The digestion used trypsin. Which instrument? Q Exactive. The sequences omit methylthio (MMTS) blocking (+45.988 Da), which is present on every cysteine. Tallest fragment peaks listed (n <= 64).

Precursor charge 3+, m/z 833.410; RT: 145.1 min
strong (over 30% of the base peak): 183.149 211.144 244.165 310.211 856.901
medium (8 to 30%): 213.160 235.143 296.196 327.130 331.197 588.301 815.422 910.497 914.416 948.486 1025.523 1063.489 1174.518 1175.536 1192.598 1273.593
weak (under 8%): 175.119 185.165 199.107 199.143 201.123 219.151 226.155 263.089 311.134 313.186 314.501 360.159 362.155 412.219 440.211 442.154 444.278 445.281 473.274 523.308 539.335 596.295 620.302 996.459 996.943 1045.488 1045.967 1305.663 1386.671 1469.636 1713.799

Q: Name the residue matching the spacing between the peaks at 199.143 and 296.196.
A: Peak-to-peak difference 97.053; matches proline (P), residue mass 97.053.

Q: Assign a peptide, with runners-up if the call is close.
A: VVPIVYDPNDIVCDHSEILSPK (0.90)

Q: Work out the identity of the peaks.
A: y2 244.165 | y3 331.197 | y4 444.278 | y8 910.497 | y9 1025.523 | y10 1174.518 | y11 1273.593 | y12 1386.671 | y15++ 856.901 | y16++ 914.416 | y18++ 1045.488 | b2 199.143 | b3 296.196 | y2-H2O 226.155 | y3-H2O 313.186 | int VPI 310.211 | int DPN 327.130 | int IVC 362.155 | int PNDI 440.211 | int DPND 442.154 | int PIVY 473.274 | int PIVYD 588.301

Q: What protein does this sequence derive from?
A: Calcium channel YVC1 (YVC1, Q12324), residues 49 to 70.